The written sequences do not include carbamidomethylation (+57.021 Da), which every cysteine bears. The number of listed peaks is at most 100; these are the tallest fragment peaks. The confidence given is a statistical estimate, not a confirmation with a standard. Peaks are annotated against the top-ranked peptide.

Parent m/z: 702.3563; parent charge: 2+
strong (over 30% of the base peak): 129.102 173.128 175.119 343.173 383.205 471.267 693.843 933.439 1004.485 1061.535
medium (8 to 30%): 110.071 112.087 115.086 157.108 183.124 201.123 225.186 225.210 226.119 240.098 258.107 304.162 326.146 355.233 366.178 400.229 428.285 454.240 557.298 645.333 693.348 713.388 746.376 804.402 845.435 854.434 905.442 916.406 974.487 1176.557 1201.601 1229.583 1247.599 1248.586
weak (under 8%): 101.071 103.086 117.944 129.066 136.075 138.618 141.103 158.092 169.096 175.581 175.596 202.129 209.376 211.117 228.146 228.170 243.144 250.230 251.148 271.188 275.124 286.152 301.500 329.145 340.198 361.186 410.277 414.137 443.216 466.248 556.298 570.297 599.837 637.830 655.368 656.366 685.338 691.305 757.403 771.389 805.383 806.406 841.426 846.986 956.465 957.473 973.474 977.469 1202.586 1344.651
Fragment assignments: 175.119 = y1 +R, 400.229 = y3 +PQ, 471.267 = y4 +A, 713.388 = y6 +LE, 1061.535 = y9 +GQY, 1176.557 = y10 +D, 1247.599 = y11 +A, 228.146 = b2 +RA, 343.173 = b3 +D, 691.305 = b6 +GQY, 804.402 = b7 +L, 933.439 = b8 +E, 1004.485 = b9 +A, 1229.583 = b11 +PQ, 157.108 = y1-H2O, 158.092 = y1-NH3, 286.152 = y2-NH3, 383.205 = y3-NH3, 454.240 = y4-NH3, 211.117 = b2-NH3, 326.146 = b3-NH3, 916.406 = b8-NH3, 905.442 = a8, 1201.601 = a11, 693.348 = precursor-H2O²⁺, 693.843 = precursor-NH3²⁺, 141.103 = internal AP-CO, 169.096 = internal AP, 226.119 = internal PQ, 101.071 = Q immonium, 112.087 = R-NH3 immonium, 136.075 = Y immonium
Top hit: RADGQYLEAPQR, high
Chemical formula: C59H94N20O20; Calculated mass: 1402.6953 Da; Precursor error: +1.9 ppm; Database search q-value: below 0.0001; Source protein: UDP-N-acetylglucosamine 1-carboxyvinyltransferase (murA, A0ABY6I958); Residues: 148-159; Precursor neutral mass: 1402.698 Da; Order not shown by the fragments: G4-Y6, P10-Q11

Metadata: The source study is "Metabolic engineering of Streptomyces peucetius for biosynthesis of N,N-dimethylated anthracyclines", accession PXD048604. This one is from Streptomyces peucetius subsp. caesius. Protease: trypsin. Acquired on Q Exactive HF with HCD.